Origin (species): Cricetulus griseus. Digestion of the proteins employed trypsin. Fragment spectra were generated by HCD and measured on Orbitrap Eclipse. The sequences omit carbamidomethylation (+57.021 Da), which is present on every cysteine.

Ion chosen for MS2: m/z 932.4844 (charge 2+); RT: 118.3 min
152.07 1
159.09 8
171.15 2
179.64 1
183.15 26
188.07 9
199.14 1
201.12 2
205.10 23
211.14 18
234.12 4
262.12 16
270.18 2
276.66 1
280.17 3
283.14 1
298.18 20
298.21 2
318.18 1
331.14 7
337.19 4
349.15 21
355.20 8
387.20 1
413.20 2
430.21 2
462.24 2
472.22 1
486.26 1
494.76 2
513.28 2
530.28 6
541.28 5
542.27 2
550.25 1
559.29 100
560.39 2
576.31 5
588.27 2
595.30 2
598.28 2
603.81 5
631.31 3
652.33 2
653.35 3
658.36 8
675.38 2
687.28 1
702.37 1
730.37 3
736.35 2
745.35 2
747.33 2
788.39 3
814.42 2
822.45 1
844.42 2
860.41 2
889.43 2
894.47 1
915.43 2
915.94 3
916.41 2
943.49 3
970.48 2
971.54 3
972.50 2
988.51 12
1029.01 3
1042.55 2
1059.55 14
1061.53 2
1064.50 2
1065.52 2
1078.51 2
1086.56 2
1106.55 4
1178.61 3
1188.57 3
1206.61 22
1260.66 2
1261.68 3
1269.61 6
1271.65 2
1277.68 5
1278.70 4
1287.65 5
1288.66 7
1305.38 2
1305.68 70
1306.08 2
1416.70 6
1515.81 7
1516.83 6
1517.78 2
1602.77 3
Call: KIGYNPDTVAFVPISGW
Assignment confidence: 99%
Molecular formula: C89H130N20O24 | Error: -1.3 ppm | Explained intensity: 75% | Bond coverage: 10 of 16 | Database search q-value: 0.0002 | Measured neutral mass: 1862.954 Da | Peptide ends: one end was not made by the enzyme | Order taken from the database: K1-N5, P6-D7, P13-I14
Fragment ions: 159.09 -> imm. W, 183.15 -> int PI-CO, 201.12 -> int TV, 205.10 -> y1, 211.14 -> int PI, 262.12 -> y2, 280.17 -> int PIS-H2O, 298.18 -> int PIS, 318.18 -> int VAF, 331.14 -> y3-H2O, 349.15 -> y3, 355.20 -> int PISG, 413.20 -> int PDTV, 494.76 -> b9^2, 530.28 -> b10^2, 541.28 -> y5-H2O, 559.29 -> y5, 576.31 -> b5, 595.30 -> b11-NH3^2, 603.81 -> b11^2, 631.31 -> int PDTVAF, 653.35 -> b12^2, 658.36 -> y6, 788.39 -> b7, 889.43 -> b8, 988.51 -> b9, 1059.55 -> b10, 1178.61 -> a11, 1206.61 -> b11, 1277.68 -> a12, 1287.65 -> b12-H2O, 1288.66 -> y12, 1305.68 -> b12, 1515.81 -> b14